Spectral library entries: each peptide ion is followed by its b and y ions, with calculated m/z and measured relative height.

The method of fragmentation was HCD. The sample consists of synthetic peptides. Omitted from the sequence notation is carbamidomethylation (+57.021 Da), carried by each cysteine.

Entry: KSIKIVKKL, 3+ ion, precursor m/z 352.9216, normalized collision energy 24
(464.831 100) "y_8(2+)",
(487.360 27) "y_4",
(300.726 16) "y_5(2+)",
(260.197 14) "y_2",
(388.292 13) "y_3",
(457.313 12) "b_4",
(600.444 12) "y_5",
(364.773 11) "y_6(2+)",
(399.284 10) "b_7(2+)",
(463.331 10) "b_8(2+)",
(728.539 9) "y_6",
(421.315 8) "y_7(2+)",
(132.102 6) "y_1",
(329.218 6) "b_3",
(669.466 4) "b_6",
(797.561 4) "b_7",
(244.184 3) "y_4(2+)",
(285.702 3) "b_5(2+)",
(335.237 3) "b_6(2+)",
(570.397 2) "b_5",
(216.134 1) "b_2",
(229.160 1) "b_4(2+)"

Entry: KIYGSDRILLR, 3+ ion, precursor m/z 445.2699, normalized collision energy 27
(546.812 100) "y_9(2+)",
(603.354 75) "y_10(2+)",
(465.280 10) "y_8(2+)",
(335.740 6) "y_5(2+)",
(175.119 4) "y_1",
(242.186 2) "b_2",
(514.371 1) "y_4"

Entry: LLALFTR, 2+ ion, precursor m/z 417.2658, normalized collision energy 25
(607.356 100) "y_5",
(227.175 25) "b_2",
(536.319 16) "y_4",
(720.440 14) "y_6",
(423.235 12) "y_3",
(298.213 7) "b_3",
(175.119 2) "y_1",
(276.167 2) "y_2"

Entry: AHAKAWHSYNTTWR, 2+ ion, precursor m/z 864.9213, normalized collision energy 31
(209.103 100) "b_2",
(1321.607 88) "y_10",
(1064.491 86) "y_8",
(1250.570 81) "y_9",
(760.873 73) "y_12(2+)",
(280.140 65) "b_3",
(927.432 55) "y_7",
(479.272 45) "b_5",
(725.355 31) "y_11(2+)",
(1449.702 31) "y_11",
(1520.739 31) "y_12",
(829.403 29) "y_13(2+)",
(665.352 27) "b_6",
(408.235 21) "b_4",
(802.411 21) "b_7",
(175.119 18) "y_1",
(840.400 15) "y_6",
(661.307 8) "y_10(2+)",
(677.337 8) "y_5",
(889.443 8) "b_8",
(625.789 6) "y_9(2+)",
(361.198 5) "y_2",
(462.246 5) "y_3",
(1166.549 5) "b_10",
(1657.798 4) "y_13"

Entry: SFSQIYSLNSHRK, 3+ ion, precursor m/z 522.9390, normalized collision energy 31
(666.855 100) "y_11(2+)",
(559.309 31) "y_9(2+)",
(502.767 30) "y_8(2+)",
(235.108 25) "b_2",
(1004.527 20) "y_8",
(841.464 16) "y_7",
(641.348 13) "y_5",
(623.339 12) "y_10(2+)",
(1117.611 8) "y_9",
(421.236 7) "y_7(2+)",
(527.305 6) "y_4",
(754.432 6) "y_6",
(303.214 3) "y_2",
(322.140 3) "b_3",
(377.720 3) "y_6(2+)",
(440.273 3) "y_3",
(740.389 3) "y_12(2+)",
(147.113 2) "y_1",
(563.282 1) "b_5"

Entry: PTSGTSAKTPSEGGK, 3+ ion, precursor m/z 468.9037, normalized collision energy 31
(654.326 100) "y_14(2+)",
(574.283 93) "y_6",
(603.802 83) "y_13(2+)",
(675.331 40) "y_7",
(199.108 23) "b_2",
(261.156 23) "y_3",
(287.645 19) "y_6(2+)",
(477.230 15) "y_5",
(560.286 14) "y_12(2+)",
(803.426 14) "y_8",
(147.113 11) "y_1",
(416.214 11) "b_9(2+)",
(338.169 8) "y_7(2+)",
(402.217 8) "y_8(2+)",
(390.198 7) "y_4",
(730.373 7) "b_8",
(204.134 6) "y_2",
(481.251 6) "y_10(2+)",
(531.775 6) "y_11(2+)",
(874.463 6) "y_9",
(961.495 6) "y_10",
(602.278 4) "b_7",
(444.209 3) "b_5",
(531.241 3) "b_6",
(831.421 3) "b_9",
(343.161 2) "b_4",
(131.081 1) "y_3(2+)"

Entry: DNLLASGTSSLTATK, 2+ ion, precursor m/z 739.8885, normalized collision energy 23
(1023.532 100) "y_11",
(952.495 78) "y_10",
(343.161 77) "b_3",
(456.245 42) "b_4",
(230.077 41) "b_2",
(1136.616 38) "y_12",
(865.463 36) "y_9",
(527.282 23) "b_5",
(614.314 10) "b_6",
(808.441 10) "y_8",
(707.393 9) "y_7",
(420.245 8) "y_4",
(625.354 6) "y_13(2+)",
(319.198 5) "y_3",
(620.361 5) "y_6",
(248.160 3) "y_2",
(147.113 2) "y_1",
(1249.700 2) "y_13"

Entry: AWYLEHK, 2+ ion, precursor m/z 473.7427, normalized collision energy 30
(689.362 100) "y_5",
(258.124 45) "b_2",
(284.172 26) "y_2",
(526.298 23) "y_4",
(413.214 10) "y_3",
(438.224 10) "y_6(2+)",
(147.113 5) "y_1",
(875.441 5) "y_6",
(421.187 4) "b_3",
(345.184 2) "y_5(2+)"

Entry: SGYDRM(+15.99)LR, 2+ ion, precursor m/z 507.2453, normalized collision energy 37
(175.119 100) "y_1",
(296.173 44) "y_4(2+)",
(145.061 35) "b_2",
(579.252 28) "b_5",
(288.203 24) "y_2",
(308.124 12) "b_3",
(423.151 7) "b_4",
(435.238 7) "y_3",
(726.288 6) "b_6",
(839.372 4) "b_7",
(353.687 3) "y_5(2+)",
(363.647 3) "b_6(2+)",
(463.729 1) "y_7(2+)",
(706.366 1) "y_5"